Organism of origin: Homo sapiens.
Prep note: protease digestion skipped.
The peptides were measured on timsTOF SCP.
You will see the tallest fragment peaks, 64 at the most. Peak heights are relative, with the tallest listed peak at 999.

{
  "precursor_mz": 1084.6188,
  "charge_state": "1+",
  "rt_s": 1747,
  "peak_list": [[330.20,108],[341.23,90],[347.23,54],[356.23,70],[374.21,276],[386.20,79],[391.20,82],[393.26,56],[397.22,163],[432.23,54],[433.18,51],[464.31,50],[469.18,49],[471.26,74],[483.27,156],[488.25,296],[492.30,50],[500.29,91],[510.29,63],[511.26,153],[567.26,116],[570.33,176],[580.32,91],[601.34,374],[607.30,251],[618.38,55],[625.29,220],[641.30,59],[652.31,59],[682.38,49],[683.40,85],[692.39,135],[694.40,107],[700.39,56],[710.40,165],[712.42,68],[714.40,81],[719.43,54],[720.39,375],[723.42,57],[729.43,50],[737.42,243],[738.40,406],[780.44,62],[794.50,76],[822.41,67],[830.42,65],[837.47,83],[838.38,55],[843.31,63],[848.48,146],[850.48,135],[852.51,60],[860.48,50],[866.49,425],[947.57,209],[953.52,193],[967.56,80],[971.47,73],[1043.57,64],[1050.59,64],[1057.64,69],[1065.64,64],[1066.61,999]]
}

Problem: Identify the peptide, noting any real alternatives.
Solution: {"HPIYNIKSL": "99%"}

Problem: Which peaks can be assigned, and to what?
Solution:
| m/z | ion |
|---|---|
| 1066.61 | parent-H2O |
| 866.49 | b7 |
| 738.40 | b6 |
| 720.39 | b6-H2O |
| 601.34 | int. PIYNI |
| 488.25 | int. PIYN |
| 374.21 | int. PIY |
| 607.30 | b5-H2O |
| 737.42 | y6 |
| 625.29 | b5 |
| 947.57 | y8 |
| 953.52 | b8 |
| 710.40 | a6 |
| 483.27 | a4 |
| 511.26 | b4 |
| 848.48 | b7-H2O |
| 850.48 | y7 |
| 391.20 | int. IYN |
| 356.23 | int. NIK |
| 719.43 | y6-H2O |
| 347.23 | y3 |
| 729.43 | int. PIYNIK |

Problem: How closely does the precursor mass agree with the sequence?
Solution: The expected m/z is 1084.6150, making the error +3.5 ppm.

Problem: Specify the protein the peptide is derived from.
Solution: KRR1 small subunit processome component homolog (KRR1, Q13601), residues 214 to 222.

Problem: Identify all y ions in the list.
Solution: y3, y6, y7 and y8.

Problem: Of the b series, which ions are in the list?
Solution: b4, b5, b6, b7 and b8.